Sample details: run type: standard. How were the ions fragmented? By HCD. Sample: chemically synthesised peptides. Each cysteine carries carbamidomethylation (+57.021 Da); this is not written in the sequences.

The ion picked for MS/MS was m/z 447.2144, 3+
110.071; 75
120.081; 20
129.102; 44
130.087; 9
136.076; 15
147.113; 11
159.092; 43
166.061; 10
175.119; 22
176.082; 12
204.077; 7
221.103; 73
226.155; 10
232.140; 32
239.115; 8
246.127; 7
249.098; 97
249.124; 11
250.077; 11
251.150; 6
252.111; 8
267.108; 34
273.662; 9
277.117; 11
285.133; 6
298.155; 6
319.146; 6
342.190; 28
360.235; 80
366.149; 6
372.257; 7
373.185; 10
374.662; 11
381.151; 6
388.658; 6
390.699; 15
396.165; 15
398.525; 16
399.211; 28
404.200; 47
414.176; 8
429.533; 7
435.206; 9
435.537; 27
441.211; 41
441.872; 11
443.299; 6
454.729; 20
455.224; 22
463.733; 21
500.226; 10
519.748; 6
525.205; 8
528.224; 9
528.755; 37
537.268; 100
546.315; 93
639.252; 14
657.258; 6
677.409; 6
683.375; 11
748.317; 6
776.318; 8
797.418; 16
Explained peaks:
| m/z | ion |
|---|---|
| 537.268 | y8^2 |
| 249.098 | b2-H2O |
| 546.315 | y4 |
| 360.235 | y3 |
| 110.071 | imm(H) |
| 404.200 | y9^3 |
| 159.092 | imm(W) |
| 441.211 | precursor-H2O^3 |
| 528.755 | y8-NH3^2 |
| 267.108 | b2 |
| 232.140 | y2 |
| 399.211 | y6^2 |
| 342.190 | y5^2 |
| 175.119 | y1 |
| 455.224 | y7-NH3^2 |
| 463.733 | y7^2 |
| 120.081 | imm(F) |
| 454.729 | y7-H2O^2 |
| 797.418 | y6 |
| 396.165 | b3-H2O |
| 390.699 | y6-NH3^2 |
| 639.252 | b5-H2O |
| 683.375 | y5 |
| 277.117 | internal FE |
| 249.124 | internal FE-CO |
| 528.224 | internal HFEN |
| 273.662 | y4^2 |
| 239.115 | a2 |
| 776.318 | b6-H2O |
| 414.176 | b3 |
| 252.111 | internal NH |
| 525.205 | b4-H2O |
| 388.658 | b6-H2O^2 |
| 657.258 | b5 |
| 285.133 | internal HF |
| 381.151 | internal ENH |
Proposed peptide: EHFENHWKGR, almost certain
Theoretical neutral mass: 1338.6218 Da
Bond coverage: 9 of 9
Measured neutral mass: 1338.621 Da
Residues the ladder does not order: none